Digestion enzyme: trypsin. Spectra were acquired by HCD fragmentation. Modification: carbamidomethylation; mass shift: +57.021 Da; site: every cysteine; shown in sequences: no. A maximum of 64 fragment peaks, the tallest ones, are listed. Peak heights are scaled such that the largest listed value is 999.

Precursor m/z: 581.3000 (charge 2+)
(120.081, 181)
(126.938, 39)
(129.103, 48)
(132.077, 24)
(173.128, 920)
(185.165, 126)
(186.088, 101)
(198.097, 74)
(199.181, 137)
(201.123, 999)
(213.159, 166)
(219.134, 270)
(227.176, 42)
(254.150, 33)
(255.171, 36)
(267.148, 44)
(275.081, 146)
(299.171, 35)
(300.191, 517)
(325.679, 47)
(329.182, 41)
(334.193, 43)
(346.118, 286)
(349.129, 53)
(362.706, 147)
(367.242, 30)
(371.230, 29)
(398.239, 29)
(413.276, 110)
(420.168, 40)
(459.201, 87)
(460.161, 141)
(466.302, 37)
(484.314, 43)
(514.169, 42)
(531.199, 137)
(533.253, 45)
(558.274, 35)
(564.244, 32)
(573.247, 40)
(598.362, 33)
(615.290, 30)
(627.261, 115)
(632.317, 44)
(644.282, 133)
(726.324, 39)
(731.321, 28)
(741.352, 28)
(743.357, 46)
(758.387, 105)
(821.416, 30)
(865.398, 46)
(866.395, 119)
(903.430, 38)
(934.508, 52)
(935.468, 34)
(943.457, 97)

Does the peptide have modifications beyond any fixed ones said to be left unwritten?
No, nothing to report.

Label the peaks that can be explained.
219.134 [y(2)], 564.244 [y(5)], 201.123 [b(2)], 300.191 [b(3)], 413.276 [b(4)], 484.314 [b(5)], 598.362 [b(6)], 758.387 [b(7)], 943.457 [b(9)], 329.182 [y(3)-H2O], 731.321 [y(7)-H2O], 466.302 [b(5)-H2O], 741.352 [b(7)-NH3], 173.128 [a(2)], 185.165 [int. VI-CO], 186.088 [int. AN], 213.159 [int. VI], 275.081 [int. NC], 299.171 [int. IAN], 346.118 [int. ANC], 398.239 [int. VIAN], 459.201 [int. IANC], 460.161 [int. NCGQ]

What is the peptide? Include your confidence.
TVVIANCGQLS
Confidence: 99%

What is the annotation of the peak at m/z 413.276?
It is b(4) at m/z 413.276: the first 4 residues (TVVI), charge 1+.

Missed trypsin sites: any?
It has none.

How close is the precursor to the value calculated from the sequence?
The deviation from the calculated m/z of 581.3003 is -0.4 ppm.